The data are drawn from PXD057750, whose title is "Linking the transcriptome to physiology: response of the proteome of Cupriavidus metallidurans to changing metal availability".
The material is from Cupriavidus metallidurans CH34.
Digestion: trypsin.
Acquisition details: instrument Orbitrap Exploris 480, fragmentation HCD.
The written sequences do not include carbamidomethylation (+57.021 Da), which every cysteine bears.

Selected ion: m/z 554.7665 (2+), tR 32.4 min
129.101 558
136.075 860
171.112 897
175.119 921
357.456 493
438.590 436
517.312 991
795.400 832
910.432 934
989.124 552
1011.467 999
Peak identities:
y1 +R: 175.119
y5: 517.312
y7 +YD: 795.400
y8 +D: 910.432
y9 +T: 1011.467
a2: 171.112
immonium Y: 136.075
Rank 1: PTDYDTGLAR
Estimated confidence: firm, 99%
PTMs: none | Chemical formula: C47H73N13O18 | Monoisotopic mass: 1107.5197 Da | Protein: AMP-dependent synthetase and ligase putative o-succinylbenzoate-CoA ligase (Rmet_5768, Q1LB49) | Location: 2-11 | Species: Cupriavidus metallidurans